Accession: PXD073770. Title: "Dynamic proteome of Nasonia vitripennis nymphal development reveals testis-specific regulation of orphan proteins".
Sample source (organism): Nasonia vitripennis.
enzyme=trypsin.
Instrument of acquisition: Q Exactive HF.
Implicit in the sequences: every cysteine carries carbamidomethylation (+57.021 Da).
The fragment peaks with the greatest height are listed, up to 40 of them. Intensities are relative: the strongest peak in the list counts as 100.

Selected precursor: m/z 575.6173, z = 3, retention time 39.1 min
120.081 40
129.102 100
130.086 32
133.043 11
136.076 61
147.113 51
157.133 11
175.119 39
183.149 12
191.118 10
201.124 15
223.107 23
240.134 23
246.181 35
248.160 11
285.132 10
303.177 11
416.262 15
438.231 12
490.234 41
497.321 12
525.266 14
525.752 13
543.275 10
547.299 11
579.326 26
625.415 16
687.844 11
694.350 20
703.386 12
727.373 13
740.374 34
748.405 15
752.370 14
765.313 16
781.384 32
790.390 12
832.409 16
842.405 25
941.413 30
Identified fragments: y1+ +R (175.12) | y2+ +Q (303.18) | y3+ +I (416.26) | y4+ +Y (579.33) | y5+ +D (694.35) | y6+ +S (781.38) | y7+ +C (941.41) | b5+ (543.28) | b2-H2O+ (240.13) | b5-H2O+ (525.27) | immonium C(cam) (133.04) | immonium Y (136.08)
Interpretation: EKVADLQCSDYIQR (confidence 0.90)
Chemical formula: C72H117N21O26S
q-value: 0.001
Organism: Nasonia vitripennis